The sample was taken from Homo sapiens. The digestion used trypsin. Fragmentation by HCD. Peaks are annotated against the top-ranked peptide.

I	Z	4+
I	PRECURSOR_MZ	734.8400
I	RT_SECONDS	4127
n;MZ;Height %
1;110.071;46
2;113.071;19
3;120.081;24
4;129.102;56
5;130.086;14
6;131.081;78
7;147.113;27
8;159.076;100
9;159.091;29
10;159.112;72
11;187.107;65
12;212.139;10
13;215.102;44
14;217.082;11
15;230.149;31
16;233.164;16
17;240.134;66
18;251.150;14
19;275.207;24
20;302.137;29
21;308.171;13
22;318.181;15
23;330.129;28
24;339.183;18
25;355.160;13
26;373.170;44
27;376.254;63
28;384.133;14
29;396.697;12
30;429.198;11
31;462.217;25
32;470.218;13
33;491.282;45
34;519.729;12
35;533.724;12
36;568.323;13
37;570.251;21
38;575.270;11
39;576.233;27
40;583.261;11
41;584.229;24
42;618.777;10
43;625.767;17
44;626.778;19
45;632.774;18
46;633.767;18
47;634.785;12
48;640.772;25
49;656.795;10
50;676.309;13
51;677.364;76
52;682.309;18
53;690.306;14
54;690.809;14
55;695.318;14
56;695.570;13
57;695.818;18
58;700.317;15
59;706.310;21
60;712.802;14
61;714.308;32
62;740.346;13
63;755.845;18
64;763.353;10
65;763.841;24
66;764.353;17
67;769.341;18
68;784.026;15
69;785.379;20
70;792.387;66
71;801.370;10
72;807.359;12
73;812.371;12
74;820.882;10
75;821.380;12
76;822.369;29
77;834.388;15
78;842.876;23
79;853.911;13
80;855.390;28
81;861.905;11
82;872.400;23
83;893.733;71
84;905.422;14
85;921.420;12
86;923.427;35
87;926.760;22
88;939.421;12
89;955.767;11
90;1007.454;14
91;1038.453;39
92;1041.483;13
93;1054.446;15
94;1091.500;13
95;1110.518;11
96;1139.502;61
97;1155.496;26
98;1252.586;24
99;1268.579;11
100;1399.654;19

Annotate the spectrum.
y1 at 147.113, y2 at 275.207, y3 at 376.254, y4 at 491.282, y5 at 677.364, y5²⁺ at 339.183, y6 at 792.387, y6²⁺ at 396.697, y7 at 923.427, y7²⁺ at 462.217, y8 at 1038.453, y8²⁺ at 519.729, y9 at 1139.502, y9²⁺ at 570.251, y10 at 1252.586, y11 at 1399.654, y13²⁺ at 785.379, y14²⁺ at 853.911, y17²⁺ at 1041.483, y18³⁺ at 740.346, y19³⁺ at 784.026, y20³⁺ at 822.369, y21³⁺ at 855.390, y22³⁺ at 893.733, y23³⁺ at 926.760, y23⁴⁺ at 695.318, y24³⁺ at 955.767, b2 at 159.076, b4 at 373.170, b13²⁺ at 712.802, b14²⁺ at 769.341, b15²⁺ at 842.876, b18²⁺ at 1007.454, y1-H2O at 129.102, y1-NH3 at 130.086, y7-H2O at 905.422, b3-H2O at 240.134, b4-H2O at 355.160, a2 at 131.081, a3 at 230.149, int SV-CO at 159.112, int SV at 187.107, int VD at 215.102, int TD at 217.082, int LH at 251.150, int LHG at 308.171, int GLF at 318.181, int DVD at 330.129, int DMH at 384.133, int VDVD at 429.198, immonium H at 110.071, immonium F at 120.081, immonium W at 159.091, y23⁴⁺ iso1 at 695.570, y23⁴⁺ iso2 at 695.818

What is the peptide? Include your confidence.
ASVDVDMHM[Oxidation]DLHGLFITDMDWDTKK (85%) or ASVDVDM[Oxidation]HMDLHGLFITDMDWDTKK (10%)